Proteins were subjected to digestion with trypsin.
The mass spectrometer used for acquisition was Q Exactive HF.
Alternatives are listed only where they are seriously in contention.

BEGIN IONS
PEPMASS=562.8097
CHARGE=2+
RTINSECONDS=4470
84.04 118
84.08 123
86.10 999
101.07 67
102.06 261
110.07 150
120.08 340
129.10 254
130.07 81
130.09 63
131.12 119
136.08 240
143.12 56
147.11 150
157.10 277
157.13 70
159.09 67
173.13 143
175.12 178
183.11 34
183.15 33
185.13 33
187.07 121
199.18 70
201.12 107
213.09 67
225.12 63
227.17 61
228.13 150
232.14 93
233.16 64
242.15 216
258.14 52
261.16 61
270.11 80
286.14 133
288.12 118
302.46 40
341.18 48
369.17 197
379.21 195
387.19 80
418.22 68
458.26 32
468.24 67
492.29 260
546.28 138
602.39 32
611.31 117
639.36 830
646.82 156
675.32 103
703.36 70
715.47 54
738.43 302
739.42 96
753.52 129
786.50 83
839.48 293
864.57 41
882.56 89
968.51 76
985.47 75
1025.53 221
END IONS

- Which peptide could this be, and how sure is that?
  VGETVFIFGR
Estimated confidence: very high

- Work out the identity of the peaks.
  Imm-E-H2O (84.04), Imm-L/I (86.10), Imm-E (102.06), Imm-F (120.08), a(2) (129.10), b(2) (157.10), int. TV-CO (173.13), y(1) (175.12), int. TV-H2O (183.11), int. GE (187.07), int. TV (201.12), y(2) (232.14), int. FI-CO (233.16), a(3) (258.14), int. FI (261.16), int. GET-H2O (270.11), b(3) (286.14), int. GET (288.12), b(4)-H2O (369.17), y(3) (379.21), b(4) (387.19), b(5)-H2O (468.24), y(4) (492.29), y(5) (639.36), y(6) (738.43), y(7) (839.48), y(8) (968.51), y(9) (1025.53)

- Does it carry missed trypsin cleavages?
  None present.